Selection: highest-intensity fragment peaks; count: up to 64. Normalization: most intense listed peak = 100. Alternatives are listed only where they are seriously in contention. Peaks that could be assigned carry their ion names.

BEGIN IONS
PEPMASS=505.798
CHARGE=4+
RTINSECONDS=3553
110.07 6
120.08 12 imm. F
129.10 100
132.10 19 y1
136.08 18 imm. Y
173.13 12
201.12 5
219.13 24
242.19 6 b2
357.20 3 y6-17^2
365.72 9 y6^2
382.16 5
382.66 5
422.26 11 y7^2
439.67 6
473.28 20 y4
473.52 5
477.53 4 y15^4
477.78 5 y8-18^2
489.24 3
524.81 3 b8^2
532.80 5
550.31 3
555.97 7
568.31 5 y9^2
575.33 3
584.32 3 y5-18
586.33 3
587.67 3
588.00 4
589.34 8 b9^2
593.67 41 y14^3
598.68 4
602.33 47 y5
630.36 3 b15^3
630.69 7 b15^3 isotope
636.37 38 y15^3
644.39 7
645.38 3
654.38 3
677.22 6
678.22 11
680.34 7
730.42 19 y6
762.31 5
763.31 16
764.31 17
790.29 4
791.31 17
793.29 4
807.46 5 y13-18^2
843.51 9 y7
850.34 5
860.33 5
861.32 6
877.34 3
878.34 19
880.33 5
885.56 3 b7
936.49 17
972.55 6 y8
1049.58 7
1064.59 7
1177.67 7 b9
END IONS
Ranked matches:
1. LKFRLNLYELKEGRQI	99%
Intensity explained: 45%
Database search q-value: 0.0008
Stretches of unproven order: F3-L7, G13-Q15

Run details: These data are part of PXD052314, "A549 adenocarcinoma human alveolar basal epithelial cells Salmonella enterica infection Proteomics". The study's record names Escherichia coli and Homo sapiens. Experimental condition: strain: A549; material: cells. No enzymatic digestion preceded the measurement of these peptides. Instrument: Orbitrap Exploris 480; fragmentation: HCD.